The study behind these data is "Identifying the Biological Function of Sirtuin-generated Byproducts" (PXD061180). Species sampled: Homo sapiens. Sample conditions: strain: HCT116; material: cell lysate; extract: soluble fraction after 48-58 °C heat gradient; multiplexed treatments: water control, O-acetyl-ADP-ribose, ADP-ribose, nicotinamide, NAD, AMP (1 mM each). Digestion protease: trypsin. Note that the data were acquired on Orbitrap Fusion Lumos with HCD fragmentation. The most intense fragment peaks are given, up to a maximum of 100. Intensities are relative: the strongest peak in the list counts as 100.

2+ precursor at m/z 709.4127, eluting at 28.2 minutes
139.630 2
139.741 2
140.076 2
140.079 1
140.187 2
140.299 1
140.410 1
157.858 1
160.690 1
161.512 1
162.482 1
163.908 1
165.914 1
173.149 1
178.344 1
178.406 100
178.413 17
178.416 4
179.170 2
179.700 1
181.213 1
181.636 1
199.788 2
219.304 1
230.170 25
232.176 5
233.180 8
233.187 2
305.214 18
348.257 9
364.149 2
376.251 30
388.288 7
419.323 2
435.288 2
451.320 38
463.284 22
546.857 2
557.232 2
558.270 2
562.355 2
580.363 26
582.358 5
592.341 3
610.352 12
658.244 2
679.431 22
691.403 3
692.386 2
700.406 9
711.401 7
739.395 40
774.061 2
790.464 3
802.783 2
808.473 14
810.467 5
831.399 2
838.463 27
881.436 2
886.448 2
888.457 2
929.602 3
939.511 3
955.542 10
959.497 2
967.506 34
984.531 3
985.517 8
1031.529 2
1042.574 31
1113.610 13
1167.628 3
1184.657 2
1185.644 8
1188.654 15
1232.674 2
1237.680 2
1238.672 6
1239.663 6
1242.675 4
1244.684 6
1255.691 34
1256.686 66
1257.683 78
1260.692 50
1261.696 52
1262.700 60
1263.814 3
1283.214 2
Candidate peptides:
1. [+304.2071]-ASFEVEK[+304.2071] - almost certain, 99%
PTMs: a TMTpro tag on the N-terminus and a TMTpro tag on K7
Elemental formula: C52[13C]14H106N10[15N]4O19
Mass error: -0.1 ppm
Observed mass: 1416.811 Da
Termini: one end was not made by the enzyme
Order not shown by the fragments: none
Fragment assignments: y1 (451.320); y2 (580.363); y3 (679.431); y4 (808.473); y5 (955.542); y6 (1042.574); b1 (376.251); b2 (463.284); b3 (610.352); b4 (739.395); b5 (838.463); b6 (967.506); y2-H2O (562.355); y4-H2O (790.464); b3-H2O (592.341); a1 (348.257); a2 (435.288); a3 (582.358); a4 (711.401); a5 (810.467); a6 (939.511); precursor-H2O^2+ (700.406); internal SFE (364.149); whole tag (305.214)